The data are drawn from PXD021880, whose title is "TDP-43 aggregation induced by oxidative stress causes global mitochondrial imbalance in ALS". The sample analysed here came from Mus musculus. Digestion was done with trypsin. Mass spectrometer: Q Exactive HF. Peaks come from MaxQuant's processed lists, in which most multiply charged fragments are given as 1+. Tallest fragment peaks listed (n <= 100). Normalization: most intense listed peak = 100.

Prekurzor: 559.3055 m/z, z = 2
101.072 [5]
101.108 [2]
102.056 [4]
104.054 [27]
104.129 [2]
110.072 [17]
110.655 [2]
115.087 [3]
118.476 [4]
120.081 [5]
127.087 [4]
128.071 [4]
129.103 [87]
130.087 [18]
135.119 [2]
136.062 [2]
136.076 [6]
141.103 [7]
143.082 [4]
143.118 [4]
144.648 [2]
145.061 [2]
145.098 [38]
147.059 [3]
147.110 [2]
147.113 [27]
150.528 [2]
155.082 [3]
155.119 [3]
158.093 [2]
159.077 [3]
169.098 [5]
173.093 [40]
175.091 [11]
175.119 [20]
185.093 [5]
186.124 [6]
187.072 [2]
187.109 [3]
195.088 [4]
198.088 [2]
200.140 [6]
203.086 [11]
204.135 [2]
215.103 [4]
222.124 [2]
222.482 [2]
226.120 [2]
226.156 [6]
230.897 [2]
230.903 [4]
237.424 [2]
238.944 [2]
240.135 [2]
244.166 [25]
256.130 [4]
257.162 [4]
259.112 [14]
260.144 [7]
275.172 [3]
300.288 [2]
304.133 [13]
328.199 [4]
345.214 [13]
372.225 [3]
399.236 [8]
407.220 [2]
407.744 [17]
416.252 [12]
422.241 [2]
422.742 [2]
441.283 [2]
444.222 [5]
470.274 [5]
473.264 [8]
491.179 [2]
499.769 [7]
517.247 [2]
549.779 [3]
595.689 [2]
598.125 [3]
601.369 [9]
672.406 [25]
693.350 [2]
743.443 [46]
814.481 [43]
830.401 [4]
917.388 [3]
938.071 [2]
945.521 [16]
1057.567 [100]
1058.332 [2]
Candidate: TAMAAAK(+57.02)APTK (confidence 0.85)
Mods: carbamidomethylation on K7 | Theoretical neutral mass: 1116.5961 Da | Intensity explained: 58% | Cleavages seen: 8 of 10 | Organism: Mus musculus | Measured neutral mass: 1116.596 Da
Fragment matches:
imm(K) 101.108
imm(M) 104.054
int. AA-CO 115.087
y1-H2O+ 129.103
y1-NH3+ 130.087
int. AP-CO 141.103
int. AA 143.082
a2+ 145.098
y1+ 147.113
b2-H2O+ 155.082
int. AP 169.098
b2+ 173.093
int. AM-CO 175.091
int. AM 203.086
int. AK(+57.02) 257.162
b3+ 304.133
int. AAK(+57.02) 328.199
y3+ 345.214
y7++ 372.225
int. AAAK(+57.02) 399.236
y8++ 407.744
y4+ 416.252
y9++ 473.264
b6+ 517.247
y5+ 601.369
y6+ 672.406
y7+ 743.443
y8+ 814.481
y9+ 945.521